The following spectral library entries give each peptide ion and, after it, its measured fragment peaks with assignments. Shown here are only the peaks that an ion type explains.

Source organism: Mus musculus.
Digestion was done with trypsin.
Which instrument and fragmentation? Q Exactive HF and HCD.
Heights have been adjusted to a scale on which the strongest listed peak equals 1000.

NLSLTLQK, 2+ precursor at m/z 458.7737
	689.416   550 y6
	602.386   88 y5
	489.301   162 y4
	388.254   109 y3
	315.164   55 b3
	302.169   124 internal SLT
	297.154   72 b3-18
	284.159   92 internal SLT-18
	275.169   158 y2
	258.143   172 y2-17
	257.159   93 y2-18
	228.133   174 b2
	211.106   56 b2-17
	200.138   1000 a2
	147.112   201 y1
	130.086   115 y1-17
	129.102   243 y1-18
Certainty: 99%

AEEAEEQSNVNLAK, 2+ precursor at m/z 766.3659
	1202.596   213 y11
	1131.559   305 y10
	1002.518   388 y9
	873.475   215 y8
	856.449   121 y8-17
	745.417   349 y7
	658.385   111 y6
	445.275   251 y4
	401.165   134 b4
	330.128   478 b3
	327.201   178 internal VNL
	312.117   171 b3-18
	218.149   218 y2
	201.086   1000 b2
	173.091   585 a2
	147.112   489 y1
	130.086   152 y1-17
	129.102   412 y1-18
Certainty: 99%

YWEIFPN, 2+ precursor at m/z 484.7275
	739.342   14 b5
	721.332   12 b5-18
	592.274   68 b4
	564.278   18 a4
	479.190   444 b3
	429.212   72 internal WEI
	390.201   25 internal EIF
	377.180   57 y3
	372.190   13 internal EIF-18
	350.149   407 b2
	322.154   226 a2
	316.128   163 internal WE
	288.133   22 internal WE-28
	261.157   25 internal IF
	245.127   27 internal FP
	243.133   53 internal EI
	233.164   14 internal IF-28
	230.112   1000 y2
	225.122   13 internal EI-18
	217.132   25 internal FP-28
	215.138   50 internal EI-28
	213.086   317 y2-17
	212.102   21 y2-18
	159.091   156 imm. W
	136.075   325 imm. Y
	133.060   214 y1
	120.080   422 imm. F
Certainty: 95%

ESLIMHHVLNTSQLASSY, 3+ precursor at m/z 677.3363
	1344.672   44 b12-18
	1174.604   47 b10
	1060.556   100 b9
	947.472   102 b8
	848.402   76 b7
	802.420   109 b14^2
	745.873   254 b13^2
	736.866   277 b13-18^2
	681.848   133 b12^2
	672.837   179 b12-18^2
	638.328   139 b11^2
	629.323   105 b11-18^2
	587.801   98 b10^2
	578.798   59 b10-18^2
	330.164   83 b3
	312.156   81 b3-18
	269.112   400 y2
	251.101   98 y2-18
	217.081   58 b2
	216.097   112 internal NT
	201.123   47 internal SL
	199.070   54 b2-18
	189.086   47 a2
	182.080   708 y1
	175.071   114 internal SS
	157.061   45 internal SS-18
	147.076   83 internal SS-28
	136.075   1000 imm. Y
Certainty: 99%

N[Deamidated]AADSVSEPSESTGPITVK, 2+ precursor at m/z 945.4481
	1517.765   62 y15
	1430.734   83 y14
	1331.663   511 y13
	1313.653   37 y13-18
	1244.632   132 y12
	1226.622   40 y12-18
	1115.589   1000 y11
	1097.577   47 y11-18
	1018.541   50 y10
	931.507   37 y9
	802.468   99 y8
	757.297   47 b8-18
	715.432   74 y7
	628.254   40 b7-18
	614.384   122 y6
	559.235   61 b6
	558.300   43 y11^2
	557.363   104 y5
	541.223   170 b6-18
	531.238   49 a6
	460.165   130 b5
	442.155   167 b5-18
	373.134   217 b4
	355.125   61 b4-18
	347.227   79 y3
	274.102   64 internal ADS
	258.107   123 b3
	256.091   80 internal ADS-18
	187.070   176 b2
	159.076   120 a2
	147.112   101 y1
	130.086   47 y1-17
	129.102   96 y1-18
Certainty: 98%